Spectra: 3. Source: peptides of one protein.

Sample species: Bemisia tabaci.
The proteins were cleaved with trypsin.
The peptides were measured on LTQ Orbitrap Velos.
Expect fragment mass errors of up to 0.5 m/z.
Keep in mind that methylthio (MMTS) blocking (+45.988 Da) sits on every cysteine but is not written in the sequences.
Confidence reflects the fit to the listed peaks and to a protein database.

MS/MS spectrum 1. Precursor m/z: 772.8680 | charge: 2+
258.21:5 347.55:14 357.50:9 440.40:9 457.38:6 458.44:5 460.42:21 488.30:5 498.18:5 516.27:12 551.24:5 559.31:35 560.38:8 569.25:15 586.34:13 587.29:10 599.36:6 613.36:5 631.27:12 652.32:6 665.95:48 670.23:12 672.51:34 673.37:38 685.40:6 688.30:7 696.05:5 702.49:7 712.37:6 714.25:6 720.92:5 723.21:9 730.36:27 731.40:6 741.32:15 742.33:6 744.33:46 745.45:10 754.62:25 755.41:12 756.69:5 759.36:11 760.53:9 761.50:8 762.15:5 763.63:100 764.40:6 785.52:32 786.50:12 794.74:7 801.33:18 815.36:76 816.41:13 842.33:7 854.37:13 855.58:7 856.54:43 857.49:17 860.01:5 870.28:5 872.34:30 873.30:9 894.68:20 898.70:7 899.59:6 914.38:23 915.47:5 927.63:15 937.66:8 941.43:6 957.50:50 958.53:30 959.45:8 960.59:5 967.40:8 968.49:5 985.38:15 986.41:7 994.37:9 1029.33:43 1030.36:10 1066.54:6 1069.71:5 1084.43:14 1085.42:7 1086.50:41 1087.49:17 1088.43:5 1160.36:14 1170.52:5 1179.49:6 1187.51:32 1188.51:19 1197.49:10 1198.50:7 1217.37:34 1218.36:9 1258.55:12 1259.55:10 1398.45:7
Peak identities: 488.30 is a_5, 498.18 is b_5-18, 516.27 is b_5, 569.25 is y_4-17, 586.34 is y_4, 613.36 is b_6-18, 631.27 is b_6, 665.95 is y_12^2+, 673.37 is y_5, 712.37 is b_7-18, 723.21 is y_13^2+, 730.36 is b_7, 731.40 is b_7 isotope, 744.33 is y_6, 745.45 is y_6 isotope, 763.63 is precursor-18^2+, 801.33 is b_8, 815.36 is y_7, 816.41 is y_7 isotope, 854.37 is b_9-18, 872.34 is b_9, 873.30 is b_9 isotope, 914.38 is y_8, 915.47 is y_8 isotope, 941.43 is b_10-18, 959.45 is b_10, 960.59 is b_10 isotope, 1029.33 is y_9, 1030.36 is y_9 isotope, 1088.43 is b_11, 1160.36 is y_10, 1217.37 is y_11, 1218.36 is y_11 isotope, 1398.45 is b_13
Candidates, best first:
- VDIGMDVAASEFYK - very strong

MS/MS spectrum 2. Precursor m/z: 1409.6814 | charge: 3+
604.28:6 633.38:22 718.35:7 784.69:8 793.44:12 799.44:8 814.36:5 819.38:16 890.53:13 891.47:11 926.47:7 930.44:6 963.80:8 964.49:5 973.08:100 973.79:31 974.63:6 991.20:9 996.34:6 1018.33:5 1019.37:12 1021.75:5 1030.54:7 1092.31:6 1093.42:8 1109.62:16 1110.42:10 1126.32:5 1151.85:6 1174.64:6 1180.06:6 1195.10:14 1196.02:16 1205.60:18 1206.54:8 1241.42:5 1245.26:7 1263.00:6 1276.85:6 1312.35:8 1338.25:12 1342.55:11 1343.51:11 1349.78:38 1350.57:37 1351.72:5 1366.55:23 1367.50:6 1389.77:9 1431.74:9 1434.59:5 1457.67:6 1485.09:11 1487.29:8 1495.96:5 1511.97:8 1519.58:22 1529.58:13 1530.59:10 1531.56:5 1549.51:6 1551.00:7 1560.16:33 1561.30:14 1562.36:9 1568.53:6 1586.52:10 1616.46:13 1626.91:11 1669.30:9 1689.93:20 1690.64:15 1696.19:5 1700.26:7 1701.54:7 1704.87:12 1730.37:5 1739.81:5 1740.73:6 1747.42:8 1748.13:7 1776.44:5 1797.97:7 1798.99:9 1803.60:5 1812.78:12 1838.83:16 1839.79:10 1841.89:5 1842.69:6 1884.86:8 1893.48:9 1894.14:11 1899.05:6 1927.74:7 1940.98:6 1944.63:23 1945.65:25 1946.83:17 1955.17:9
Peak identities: 633.38 is y_6, 793.44 is y_13^2+, 819.38 is y_7, 890.53 is y_8, 973.08 is y_16^2+, 996.34 is b_8, 1019.37 is y_9, 1030.54 is y_17^2+, 1109.62 is b_9, 1195.10 is y_20^2+, 1205.60 is y_10, 1206.54 is y_10 isotope, 1338.25 is y_33^3+, 1342.55 is y_11, 1343.51 is y_11 isotope, 1349.78 is y_23^2+, 1366.55 is b_11, 1367.50 is b_11 isotope, 1457.67 is y_12, 1511.97 is b_25^2+, 1529.58 is b_12, 1530.59 is b_12 isotope, 1560.16 is y_26^2+, 1616.46 is y_27^2+, 1626.91 is b_13, 1669.30 is b_27^2+, 1689.93 is y_28^2+, 1704.87 is b_28^2+, 1739.81 is b_14, 1740.73 is b_14 isotope, 1747.42 is y_29^2+, 1797.97 is b_29^2+, 1838.83 is b_15, 1839.79 is b_15 isotope, 1893.48 is y_31^2+, 1944.63 is y_16, 1945.65 is y_16 isotope, 1955.17 is b_32^2+
Candidates, best first:
- LTNIYEDFIKEYPIVSIEDPFDQDHWEAWSNITAK - very strong

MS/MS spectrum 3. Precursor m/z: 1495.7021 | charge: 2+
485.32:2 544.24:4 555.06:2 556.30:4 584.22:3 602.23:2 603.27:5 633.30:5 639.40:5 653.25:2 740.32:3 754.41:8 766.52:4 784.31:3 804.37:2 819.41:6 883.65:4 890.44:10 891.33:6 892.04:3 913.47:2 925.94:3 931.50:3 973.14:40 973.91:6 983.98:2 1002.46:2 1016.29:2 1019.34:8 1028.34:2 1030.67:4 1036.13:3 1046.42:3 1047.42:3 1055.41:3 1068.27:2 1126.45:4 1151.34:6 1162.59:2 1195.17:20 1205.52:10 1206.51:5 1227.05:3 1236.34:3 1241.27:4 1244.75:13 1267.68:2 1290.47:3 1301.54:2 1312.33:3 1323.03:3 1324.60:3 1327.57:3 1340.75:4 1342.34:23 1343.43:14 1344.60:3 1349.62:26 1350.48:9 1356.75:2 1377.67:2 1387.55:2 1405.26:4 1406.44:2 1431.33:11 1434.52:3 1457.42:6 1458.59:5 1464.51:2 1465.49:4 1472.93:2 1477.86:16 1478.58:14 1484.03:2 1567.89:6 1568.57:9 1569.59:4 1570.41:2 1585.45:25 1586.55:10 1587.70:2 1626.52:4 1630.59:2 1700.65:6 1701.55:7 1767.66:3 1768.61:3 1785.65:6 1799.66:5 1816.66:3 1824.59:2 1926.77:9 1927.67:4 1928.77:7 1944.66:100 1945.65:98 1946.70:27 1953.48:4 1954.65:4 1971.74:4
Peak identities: 584.22 is b_5-18, 602.23 is b_5, 633.30 is y_6, 819.41 is y_7, 890.44 is y_8, 891.33 is y_8 isotope, 913.47 is b_8-18, 931.50 is b_8, 973.14 is y_16^2+, 1019.34 is y_9, 1028.34 is b_9-18, 1046.42 is b_9, 1151.34 is y_19^2+, 1195.17 is y_20^2+, 1205.52 is y_10, 1206.51 is y_10 isotope, 1244.75 is y_21^2+, 1290.47 is b_11, 1324.60 is y_11-18, 1342.34 is y_11, 1343.43 is y_11 isotope, 1349.62 is y_23^2+, 1387.55 is b_12-18, 1431.33 is y_24^2+, 1457.42 is y_12, 1458.59 is y_12 isotope, 1568.57 is y_13-17, 1569.59 is y_13-17 isotope, 1585.45 is y_13, 1586.55 is y_13 isotope, 1630.59 is b_14-18, 1700.65 is y_14, 1701.55 is y_14 isotope, 1767.66 is b_15-18, 1785.65 is b_15, 1926.77 is y_16-18, 1944.66 is y_16, 1945.65 is y_16 isotope, 1971.74 is b_16
Candidates, best first:
- EYPIVSIEDPFDQDHWEAWSNITAK - very strong

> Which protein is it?
Enolase (BEMITA_LOCUS13484, A0A7S5HG60).

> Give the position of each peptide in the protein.
VDIGMDVAASEFYK (240-253), LTNIYEDFIKEYPIVSIEDPFDQDHWEAWSNITAK (277-311), EYPIVSIEDPFDQDHWEAWSNITAK (287-311).

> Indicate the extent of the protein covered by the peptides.
49 of 433 amino acid residues (11%).